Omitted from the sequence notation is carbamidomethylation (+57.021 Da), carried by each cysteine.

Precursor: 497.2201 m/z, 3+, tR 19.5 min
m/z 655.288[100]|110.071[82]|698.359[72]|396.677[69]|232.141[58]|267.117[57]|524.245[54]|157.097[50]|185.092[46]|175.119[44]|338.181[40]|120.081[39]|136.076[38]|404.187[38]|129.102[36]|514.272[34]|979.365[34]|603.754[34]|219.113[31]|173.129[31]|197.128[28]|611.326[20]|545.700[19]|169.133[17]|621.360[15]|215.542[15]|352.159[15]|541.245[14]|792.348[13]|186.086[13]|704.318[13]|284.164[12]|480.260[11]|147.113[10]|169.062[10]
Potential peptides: {"SPVVQDCYHGDGR": "99%"}
PTMs: only the fixed ones | Molecular formula: C61H92N20O22S | Precursor mass error: -2.1 ppm | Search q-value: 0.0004
Peak labels:
110.071	immonium H
232.141	y2
157.097	a2
185.092	b2
175.119	y1
136.076	immonium Y
404.187	y4
979.365	y8
603.754	y10 2+
545.700	y9-NH3 2+
541.245	y5
704.318	y6
284.164	b3

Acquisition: Organism of origin: Homo sapiens. Conditions of this sample: material: depleted plasma; time: baseline; treatment: none (pre-treatment); clinical group: axial spondyloarthritis, non-responder. The peptides result from digestion with trypsin. Measured on Q Exactive HF.